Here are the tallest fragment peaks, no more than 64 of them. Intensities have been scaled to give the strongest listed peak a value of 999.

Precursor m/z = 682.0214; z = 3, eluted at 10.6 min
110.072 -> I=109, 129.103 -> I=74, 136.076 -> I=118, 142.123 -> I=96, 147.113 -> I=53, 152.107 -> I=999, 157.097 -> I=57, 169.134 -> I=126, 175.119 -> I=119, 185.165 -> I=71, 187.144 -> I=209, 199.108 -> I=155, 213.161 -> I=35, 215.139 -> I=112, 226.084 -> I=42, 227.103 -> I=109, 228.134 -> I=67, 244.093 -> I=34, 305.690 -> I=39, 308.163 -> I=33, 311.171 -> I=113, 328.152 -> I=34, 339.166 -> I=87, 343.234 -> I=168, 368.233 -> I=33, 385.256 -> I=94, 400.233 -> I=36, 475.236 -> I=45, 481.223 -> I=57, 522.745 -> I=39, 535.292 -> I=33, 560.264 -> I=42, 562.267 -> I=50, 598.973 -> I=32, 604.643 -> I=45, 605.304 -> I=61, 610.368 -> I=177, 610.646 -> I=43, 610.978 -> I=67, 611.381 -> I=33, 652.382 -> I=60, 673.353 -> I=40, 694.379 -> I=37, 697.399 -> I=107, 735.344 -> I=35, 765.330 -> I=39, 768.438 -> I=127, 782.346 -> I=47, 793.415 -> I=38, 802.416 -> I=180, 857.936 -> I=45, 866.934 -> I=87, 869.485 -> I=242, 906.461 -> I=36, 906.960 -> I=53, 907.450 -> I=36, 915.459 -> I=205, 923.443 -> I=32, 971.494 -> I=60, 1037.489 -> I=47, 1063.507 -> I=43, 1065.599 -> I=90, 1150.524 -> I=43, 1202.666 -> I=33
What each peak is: y1 (175.119); y3 (385.256); y5 (610.368); y5²⁺ (305.690); y6 (697.399); y7 (768.438); y8 (869.485); y9 (1065.599); y10 (1202.666); y12²⁺ (694.379); y14²⁺ (802.416); y15²⁺ (866.934); y16²⁺ (915.459); y16³⁺ (610.646); b2 (215.139); y3-NH3 (368.233); y14-H2O²⁺ (793.415); y15-H2O²⁺ (857.936); y16-H2O²⁺ (906.461); b9-H2O²⁺ (481.223); a2 (187.144); TPE internal (328.152); imm. H (110.072); y16³⁺ isotope (610.978); y16-H2O²⁺ isotope (906.960)
Leading candidate: LTPETDANHK(+68.03)TASPQPIR - 99%
Mods: crotonylation on K10
Monoisotopic mass: 2043.0385 Da
Organism: Escherichia coli

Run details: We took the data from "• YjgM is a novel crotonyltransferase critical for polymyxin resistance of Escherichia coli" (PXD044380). The sample under study is from Escherichia coli. Sample details: material: whole-cell protein; genotype: wild type; extract: crotonyl-lysine peptide enrichment. Digested with trypsin. The measurements used Q Exactive as the mass spectrometer and HCD for fragmentation.